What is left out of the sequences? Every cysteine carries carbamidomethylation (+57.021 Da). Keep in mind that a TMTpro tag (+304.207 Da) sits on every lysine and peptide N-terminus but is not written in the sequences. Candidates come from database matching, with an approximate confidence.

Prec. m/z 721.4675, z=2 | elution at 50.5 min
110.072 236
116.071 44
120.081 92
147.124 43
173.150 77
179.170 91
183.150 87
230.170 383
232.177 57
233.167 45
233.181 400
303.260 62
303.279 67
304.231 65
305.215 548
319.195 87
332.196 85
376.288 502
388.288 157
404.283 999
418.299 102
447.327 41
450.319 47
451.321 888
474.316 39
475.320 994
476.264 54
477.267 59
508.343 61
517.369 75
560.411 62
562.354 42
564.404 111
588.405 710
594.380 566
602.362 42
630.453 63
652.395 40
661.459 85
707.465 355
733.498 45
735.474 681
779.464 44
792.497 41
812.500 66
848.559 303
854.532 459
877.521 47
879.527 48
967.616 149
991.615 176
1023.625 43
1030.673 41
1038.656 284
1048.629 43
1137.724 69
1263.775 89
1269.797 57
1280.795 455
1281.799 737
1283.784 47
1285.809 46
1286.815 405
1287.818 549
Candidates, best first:
#1 VAIFIE[Methyl]K: good, 90%
Modified residues: methylation on E6 | Formula: C57[13C]14H118N10[15N]4O16 | Precursor mass error: +0.2 ppm | Protein: Protein RCC2 (RCC2, Q9P258) | Protein positions: 312-318 | Organism: Homo sapiens | Measured neutral mass: 1440.920 Da | Residues whose order the peaks leave open: none
Peaks accounted for: 120.08 F immonium, 305.22 whole tag, 332.20 int AIF, 376.29 a1, 404.28 b1, 447.33 a2, 451.32 y1, 475.32 b2, 560.41 a3, 588.41 b3, 594.38 y2, 707.47 y3, 735.47 b4, 848.56 b5, 854.53 y4, 967.62 y5, 991.62 b6, 1038.66 y6

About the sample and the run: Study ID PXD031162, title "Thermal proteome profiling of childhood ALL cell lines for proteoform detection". The origin of the sample is Homo sapiens. The sample: material: cells; health: childhood B cell precursor acute lymphoblastic leukemia; extract: soluble protein after heat treatment; fraction: 57. enzyme=trypsin. Run on Q Exactive HF, fragmented with HCD.